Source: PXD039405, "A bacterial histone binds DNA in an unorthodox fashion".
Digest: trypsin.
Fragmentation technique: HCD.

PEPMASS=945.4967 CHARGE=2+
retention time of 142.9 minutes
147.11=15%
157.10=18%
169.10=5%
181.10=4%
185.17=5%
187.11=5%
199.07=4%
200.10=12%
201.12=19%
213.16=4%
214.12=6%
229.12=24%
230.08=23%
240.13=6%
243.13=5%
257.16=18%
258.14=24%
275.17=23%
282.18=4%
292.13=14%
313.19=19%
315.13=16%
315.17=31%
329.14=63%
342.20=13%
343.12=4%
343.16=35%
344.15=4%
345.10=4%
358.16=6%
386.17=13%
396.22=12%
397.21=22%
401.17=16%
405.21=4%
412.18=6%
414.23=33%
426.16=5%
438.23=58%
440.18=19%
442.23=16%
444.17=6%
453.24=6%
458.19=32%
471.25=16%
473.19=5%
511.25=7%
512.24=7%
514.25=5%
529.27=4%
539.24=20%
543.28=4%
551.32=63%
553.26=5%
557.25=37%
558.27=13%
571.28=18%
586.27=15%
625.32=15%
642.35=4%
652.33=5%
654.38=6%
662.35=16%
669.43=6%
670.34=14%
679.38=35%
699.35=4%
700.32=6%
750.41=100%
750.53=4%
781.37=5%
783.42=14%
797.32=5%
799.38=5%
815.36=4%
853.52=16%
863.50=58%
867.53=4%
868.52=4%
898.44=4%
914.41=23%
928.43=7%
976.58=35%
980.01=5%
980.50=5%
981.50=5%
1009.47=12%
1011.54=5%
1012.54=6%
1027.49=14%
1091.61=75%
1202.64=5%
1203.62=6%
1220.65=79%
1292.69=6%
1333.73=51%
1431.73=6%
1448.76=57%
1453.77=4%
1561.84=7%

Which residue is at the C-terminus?
Lysine, K.

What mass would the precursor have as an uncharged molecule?
1888.979 Da, calculated as (m/z − 1.00728) × 2.

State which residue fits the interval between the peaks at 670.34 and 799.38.
The peaks are 129.04 apart, matching glutamate (E) with residue mass 129.04.

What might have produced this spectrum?
VGGDLDLEDLLAQLYQK (confidence 99%)

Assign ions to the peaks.
147.11,y1 +K
275.17,y2 +Q
438.23,y3 +Y
551.32,y4 +L
679.38,y5 +Q
750.41,y6 +A
863.50,y7 +L
976.58,y8 +L
1091.61,y9 +D
1220.65,y10 +E
1333.73,y11 +L
1448.76,y12 +D
1561.84,y13 +L
157.10,b2 +VG
214.12,b3 +G
329.14,b4 +D
442.23,b5 +L
557.25,b6 +D
670.34,b7 +L
799.38,b8 +E
914.41,b9 +D
1027.49,b10 +L
257.16,y2-H2O
258.14,y2-NH3
662.35,y5-NH3
1202.64,y10-H2O
1203.62,y10-NH3
1431.73,y12-NH3
539.24,b6-H2O
652.33,b7-H2O
781.37,b8-H2O
1009.47,b10-H2O
414.23,a5
200.10,internal-AQ
201.12,internal-DL-CO
229.12,internal-DL
230.08,internal-GGD
243.13,internal-LE
292.13,internal-YQ
313.19,internal-LAQ
342.20,internal-LDL
343.16,internal-GGDL
344.15,internal-DLD
358.16,internal-DLE
401.17,internal-GDLD
405.21,internal-QLY
471.25,internal-LDLE
473.19,internal-DLED